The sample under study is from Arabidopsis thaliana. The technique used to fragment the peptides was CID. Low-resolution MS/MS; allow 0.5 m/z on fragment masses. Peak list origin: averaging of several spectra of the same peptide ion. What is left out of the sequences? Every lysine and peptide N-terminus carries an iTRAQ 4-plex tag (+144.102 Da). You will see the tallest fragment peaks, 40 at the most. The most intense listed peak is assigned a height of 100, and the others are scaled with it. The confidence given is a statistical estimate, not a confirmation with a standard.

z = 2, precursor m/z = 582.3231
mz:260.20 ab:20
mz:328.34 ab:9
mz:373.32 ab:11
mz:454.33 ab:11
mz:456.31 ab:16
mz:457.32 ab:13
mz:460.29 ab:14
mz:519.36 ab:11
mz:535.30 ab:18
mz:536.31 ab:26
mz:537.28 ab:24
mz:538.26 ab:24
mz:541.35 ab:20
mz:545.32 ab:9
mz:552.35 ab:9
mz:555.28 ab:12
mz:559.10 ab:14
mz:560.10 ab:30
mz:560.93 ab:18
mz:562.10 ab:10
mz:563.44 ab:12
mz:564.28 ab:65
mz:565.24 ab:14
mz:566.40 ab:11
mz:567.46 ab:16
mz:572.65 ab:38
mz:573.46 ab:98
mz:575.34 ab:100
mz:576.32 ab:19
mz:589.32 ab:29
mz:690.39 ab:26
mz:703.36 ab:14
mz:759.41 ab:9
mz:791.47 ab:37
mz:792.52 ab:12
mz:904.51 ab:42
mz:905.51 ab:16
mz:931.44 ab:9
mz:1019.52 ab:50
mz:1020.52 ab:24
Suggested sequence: DLTDSTVLR (98%)
Molecular formula: C46[13C]3H86N13[15N]O18
Intensity explained: 45%
Bonds covered: 4 of 8
Residues the ladder does not order: S5-R9
Matched peaks: 260.20 = b1, 373.32 = b2, 456.31 = b3-H2O, 573.46 = parent-H2O++, 575.34 = y5, 576.32 = y5 isotope, 589.32 = b4, 690.39 = y6, 759.41 = b6-H2O, 791.47 = y7, 792.52 = y7 isotope, 904.51 = y8, 905.51 = y8 isotope